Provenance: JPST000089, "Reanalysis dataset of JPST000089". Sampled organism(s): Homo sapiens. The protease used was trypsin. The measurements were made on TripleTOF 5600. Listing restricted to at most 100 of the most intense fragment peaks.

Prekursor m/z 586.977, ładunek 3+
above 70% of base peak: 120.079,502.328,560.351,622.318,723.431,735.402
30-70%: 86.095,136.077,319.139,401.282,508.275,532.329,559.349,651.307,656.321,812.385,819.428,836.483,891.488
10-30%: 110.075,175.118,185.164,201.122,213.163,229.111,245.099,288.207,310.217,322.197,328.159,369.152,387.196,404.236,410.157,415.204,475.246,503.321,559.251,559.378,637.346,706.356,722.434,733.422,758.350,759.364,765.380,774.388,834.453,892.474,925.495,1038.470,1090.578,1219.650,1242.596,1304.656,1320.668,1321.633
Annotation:
ion	m/z
y1 +R	175.118
y3 +WF	508.275
y4 +N	622.318
y5 +L	735.402
y6 +V	834.453
y7 +G	891.488
y9 +QA	1090.578
y10 +E	1219.650
y11 +T	1320.668
b2 +VI	213.163
b3 +P	310.217
y13-NH3²⁺	765.380
a2	185.164
L/I immonium	86.095
F immonium	120.079
ID: VIPETEQAGVLNWFR
Probability correct: 99%
Also possible: nothing close
Formula: C81H123N21O23 | Bond coverage: 11 of 14 | Protein: Molybdate-anion transporter (MFSD5, Q6N075) | Protein's organism: Homo sapiens | Neutral mass: 1757.909 Da